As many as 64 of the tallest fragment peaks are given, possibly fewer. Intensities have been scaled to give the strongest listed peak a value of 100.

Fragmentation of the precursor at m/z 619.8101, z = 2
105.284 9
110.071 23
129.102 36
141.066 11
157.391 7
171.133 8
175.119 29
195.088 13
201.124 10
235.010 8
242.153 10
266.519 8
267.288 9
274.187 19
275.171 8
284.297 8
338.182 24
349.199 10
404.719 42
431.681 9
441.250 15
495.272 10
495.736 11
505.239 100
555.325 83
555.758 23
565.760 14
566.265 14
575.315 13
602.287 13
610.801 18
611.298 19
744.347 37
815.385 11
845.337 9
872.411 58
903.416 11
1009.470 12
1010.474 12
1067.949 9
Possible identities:
* KTHGAPEDEVR (0.99)
Mods: none
Monoisotopic mass: 1237.6051 Da
Intensity explained: 50%
Bond coverage: 7 of 10
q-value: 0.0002
Measured neutral mass: 1237.606 Da
Annotated peaks: 110.071 immonium H, 175.119 y1, 195.088 internal HG, 274.187 y2, 349.199 b3-H2O, 495.272 b5, 505.239 y9++, 555.758 y10++, 610.801 parent-H2O++, 611.298 parent-NH3++, 744.347 y6, 815.385 y7, 872.411 y8, 1009.470 y9, 1010.474 y9 M+1

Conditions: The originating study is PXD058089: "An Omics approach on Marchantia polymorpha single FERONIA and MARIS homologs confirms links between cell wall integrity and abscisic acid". Sample species: Marchantia polymorpha. Sample conditions: run type: fraction series; material: thallus with rhizoids; pooled conditions: Tak-1, Tak-2, Mpfer-1, Mpmri-1; extract: strong cation exchange fractionation; fraction: SCX fraction 8. Protease: trypsin. Instrument: Q Exactive Plus (fragmentation by HCD).